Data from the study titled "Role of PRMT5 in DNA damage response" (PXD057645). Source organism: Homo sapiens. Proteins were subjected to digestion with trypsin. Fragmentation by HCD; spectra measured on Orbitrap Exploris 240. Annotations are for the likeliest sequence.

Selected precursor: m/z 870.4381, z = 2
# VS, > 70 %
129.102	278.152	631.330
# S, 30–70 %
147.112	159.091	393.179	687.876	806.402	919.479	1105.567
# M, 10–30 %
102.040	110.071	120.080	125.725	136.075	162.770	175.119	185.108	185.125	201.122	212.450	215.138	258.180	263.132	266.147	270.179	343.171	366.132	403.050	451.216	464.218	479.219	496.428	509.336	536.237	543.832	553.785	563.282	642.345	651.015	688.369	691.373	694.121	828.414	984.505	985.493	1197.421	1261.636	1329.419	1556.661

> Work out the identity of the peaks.
m/z 147.11: y1+
m/z 278.15: y2+
m/z 393.18: y3+
m/z 464.22: y4+
m/z 563.28: y5+
m/z 691.37: y6+
m/z 806.40: y7+
m/z 919.48: y8+
m/z 1105.57: y9+
m/z 631.33: y11++
m/z 687.88: y12++
m/z 215.14: b2+
m/z 366.13: b3+
m/z 479.22: b4+
m/z 536.24: b5+
m/z 129.10: y1-H2O+
m/z 270.18: internal LGV
m/z 159.09: immonium W

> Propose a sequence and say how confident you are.
1. LTC(+47.98)LGVWLDKVADMK (probable)

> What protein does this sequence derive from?
p21-activated protein kinase-interacting protein 1 (PAK1IP1, Q9NWT1), residues 296 to 310.

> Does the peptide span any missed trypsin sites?
The count is 1, after K10.

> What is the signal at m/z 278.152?
Peak m/z 278.152 -> y2+: the last 2 residues (MK), charge 1+.